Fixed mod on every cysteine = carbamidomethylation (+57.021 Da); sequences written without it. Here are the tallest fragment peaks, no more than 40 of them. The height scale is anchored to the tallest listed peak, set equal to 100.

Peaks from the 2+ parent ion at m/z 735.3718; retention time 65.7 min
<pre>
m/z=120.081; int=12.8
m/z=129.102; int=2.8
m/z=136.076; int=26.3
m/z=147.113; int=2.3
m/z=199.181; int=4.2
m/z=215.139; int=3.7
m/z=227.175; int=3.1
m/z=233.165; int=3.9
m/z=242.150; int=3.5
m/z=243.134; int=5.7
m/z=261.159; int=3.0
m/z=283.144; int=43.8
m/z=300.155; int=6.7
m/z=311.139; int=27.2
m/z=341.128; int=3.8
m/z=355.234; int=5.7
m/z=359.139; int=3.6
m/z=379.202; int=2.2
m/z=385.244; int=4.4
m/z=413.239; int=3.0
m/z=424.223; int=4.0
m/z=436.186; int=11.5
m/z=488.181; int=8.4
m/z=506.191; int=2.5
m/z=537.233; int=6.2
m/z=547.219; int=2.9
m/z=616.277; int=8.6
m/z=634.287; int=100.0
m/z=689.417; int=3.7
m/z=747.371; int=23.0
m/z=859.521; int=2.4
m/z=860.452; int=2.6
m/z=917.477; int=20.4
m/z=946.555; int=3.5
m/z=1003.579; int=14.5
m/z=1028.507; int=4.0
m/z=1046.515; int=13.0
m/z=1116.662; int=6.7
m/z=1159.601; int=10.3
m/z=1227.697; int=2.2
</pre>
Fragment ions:
120.081,imm F
129.102,y1-H2O+
136.076,imm Y
147.113,y1+
215.139,internal-LE-CO
233.165,internal-FL-CO
243.134,internal-LE
261.159,internal-FL
283.144,a2+
300.155,internal-LEG
311.139,b2+
341.128,internal-PTC-H2O
359.139,internal-PTC
413.239,internal-LEGI
424.223,b3+
436.186,y3+
488.181,internal-PTCE
537.233,y4+
616.277,y5-H2O+
634.287,y5+
747.371,y6+
860.452,y7+
917.477,y8+
1028.507,y9-H2O+
1046.515,y9+
1159.601,y10+
Ranked matches: {"YFLEGIIPTCEK": "99%"}
Formula: C68H104N14O20S
Monoisotopic mass: 1468.7272 Da
Error: +1.3 ppm
Share of listed intensity explained: 85%
Cleavages seen: 9 of 11
From protein: Mannonate dehydratase (uxuA, A0A0B7H3E3)
Position in protein: 187-198
Probably co-isolated: ILQLGSGLTNLITK (2+), giving b2+ 227.175, b3+ 355.234, y6+ 689.417, y8+ 859.521, y9+ 946.555, y10+ 1003.579, y11+ 1116.662

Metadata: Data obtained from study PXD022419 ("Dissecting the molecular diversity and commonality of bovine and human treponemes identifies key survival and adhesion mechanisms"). Proteins were cut into peptides with trypsin. Run on Q Exactive.